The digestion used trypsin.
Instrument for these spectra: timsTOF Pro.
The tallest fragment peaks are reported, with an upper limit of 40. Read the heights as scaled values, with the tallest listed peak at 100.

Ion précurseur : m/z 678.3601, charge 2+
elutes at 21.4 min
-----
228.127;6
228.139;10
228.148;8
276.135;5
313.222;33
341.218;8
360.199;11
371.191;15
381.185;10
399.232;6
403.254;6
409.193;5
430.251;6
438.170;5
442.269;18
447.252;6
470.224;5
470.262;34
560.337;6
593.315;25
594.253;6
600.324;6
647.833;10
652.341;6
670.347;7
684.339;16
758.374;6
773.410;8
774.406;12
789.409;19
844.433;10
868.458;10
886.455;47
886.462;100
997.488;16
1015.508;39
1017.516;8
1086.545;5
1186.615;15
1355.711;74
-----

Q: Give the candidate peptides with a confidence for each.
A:
- AVGLEPGGDLKDGK (0.99)

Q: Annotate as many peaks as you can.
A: 447.252 = y4; 560.337 = y5 +L; 789.409 = y8 +GGD; 886.462 = y9 +P; 1015.508 = y10 +E; 593.315 = y12(2+) +GL; 228.139 = b3 +AVG; 341.218 = b4 +L; 470.262 = b5 +E; 868.458 = y9-H2O; 997.488 = y10-H2O; 313.222 = a4; 1355.711 = p

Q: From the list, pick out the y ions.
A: y4, y5, y8, y9, y10 and y12.

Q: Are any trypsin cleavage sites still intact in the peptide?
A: 1 altogether: after K11.

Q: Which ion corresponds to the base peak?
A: For m/z 886.462, the assignment is y9: the last 9 residues (PGGDLKDGK), charge 1+.